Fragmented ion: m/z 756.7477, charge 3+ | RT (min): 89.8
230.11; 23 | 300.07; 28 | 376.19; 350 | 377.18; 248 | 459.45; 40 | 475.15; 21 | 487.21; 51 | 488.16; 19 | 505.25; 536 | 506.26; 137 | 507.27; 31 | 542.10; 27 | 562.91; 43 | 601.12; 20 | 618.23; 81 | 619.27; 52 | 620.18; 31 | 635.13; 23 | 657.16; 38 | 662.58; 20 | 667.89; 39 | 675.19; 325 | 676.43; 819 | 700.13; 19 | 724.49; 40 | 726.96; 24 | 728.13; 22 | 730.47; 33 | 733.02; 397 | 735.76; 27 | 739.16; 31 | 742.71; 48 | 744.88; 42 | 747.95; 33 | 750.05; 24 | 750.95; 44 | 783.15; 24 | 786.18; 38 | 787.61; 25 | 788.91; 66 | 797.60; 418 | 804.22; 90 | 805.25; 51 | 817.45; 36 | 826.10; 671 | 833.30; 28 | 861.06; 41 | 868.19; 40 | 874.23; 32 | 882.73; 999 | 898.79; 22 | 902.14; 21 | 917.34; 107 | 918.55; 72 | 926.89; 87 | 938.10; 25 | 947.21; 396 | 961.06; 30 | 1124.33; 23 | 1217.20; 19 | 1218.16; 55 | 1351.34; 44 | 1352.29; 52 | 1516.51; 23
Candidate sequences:
#1 [+229.1629]-FPGNSTQYNILEGLEK[+229.1629]: 0.99
Modified residues: a TMT 6/10/11-plex tag on the N-terminus and a TMT 6/10/11-plex tag on K16; Elemental formula: C97[13C]8H164N22[15N]2O31; Monoisotopic mass: 2267.2203 Da; Share of listed intensity explained: 77%; Bond coverage: 8 of 15; Protein match: Microtubule-associated protein 1B (Map1b, P14873); Protein positions: 489-504; Protein's organism: Mus musculus; Order taken from the database: F1-T6, Q7-Y8, N9-I10
Labelled peaks:
230.11; 23 <unassigned> | 300.07; 28 <unassigned> | 376.19; 350 <y(1)> | 377.18; 248 <unassigned> | 459.45; 40 <unassigned> | 475.15; 21 <unassigned> | 487.21; 51 <y(2)-18> | 488.16; 19 <y(2)-18 isotope> | 505.25; 536 <y(2)> | 506.26; 137 <y(2) isotope> | 507.27; 31 <unassigned> | 542.10; 27 <unassigned> | 562.91; 43 <b(8)^2> | 601.12; 20 <y(3)-17> | 618.23; 81 <y(3)> | 619.27; 52 <unassigned> | 620.18; 31 <unassigned> | 635.13; 23 <unassigned> | 657.16; 38 <y(4)-18> | 662.58; 20 <unassigned> | 667.89; 39 <unassigned> | 675.19; 325 <y(4)> | 676.43; 819 <b(10)^2> | 700.13; 19 <unassigned> | 724.49; 40 <unassigned> | 726.96; 24 <unassigned> | 728.13; 22 <unassigned> | 730.47; 33 <unassigned> | 733.02; 397 <b(11)^2> | 735.76; 27 <unassigned> | 739.16; 31 <unassigned> | 742.71; 48 <unassigned> | 744.88; 42 <unassigned> | 747.95; 33 <unassigned> | 750.05; 24 <unassigned> | 750.95; 44 <unassigned> | 783.15; 24 <unassigned> | 786.18; 38 <unassigned> | 787.61; 25 <unassigned> | 788.91; 66 <unassigned> | 797.60; 418 <b(12)^2> | 804.22; 90 <y(5)> | 805.25; 51 <y(5) isotope> | 817.45; 36 <unassigned> | 826.10; 671 <b(13)^2> | 833.30; 28 <b(6)> | 861.06; 41 <unassigned> | 868.19; 40 <unassigned> | 874.23; 32 <unassigned> | 882.73; 999 <b(14)^2> | 898.79; 22 <unassigned> | 902.14; 21 <unassigned> | 917.34; 107 <y(6)> | 918.55; 72 <unassigned> | 926.89; 87 <unassigned> | 938.10; 25 <unassigned> | 947.21; 396 <b(15)^2> | 961.06; 30 <unassigned> | 1124.33; 23 <b(8)> | 1217.20; 19 <unassigned> | 1218.16; 55 <unassigned> | 1351.34; 44 <b(10)> | 1352.29; 52 <unassigned> | 1516.51; 23 <unassigned>

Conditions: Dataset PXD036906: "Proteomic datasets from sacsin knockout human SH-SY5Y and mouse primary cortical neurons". In terms of species, the sample is from Mus musculus. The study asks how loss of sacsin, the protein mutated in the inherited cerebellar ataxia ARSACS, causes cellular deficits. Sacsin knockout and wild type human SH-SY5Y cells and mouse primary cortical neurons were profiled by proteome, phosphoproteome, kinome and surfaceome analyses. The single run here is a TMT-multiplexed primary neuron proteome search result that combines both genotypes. Proteins were proteolysed with trypsin. Precursor fragmentation: CID. Low-resolution MS/MS; allow 0.5 m/z on fragment masses.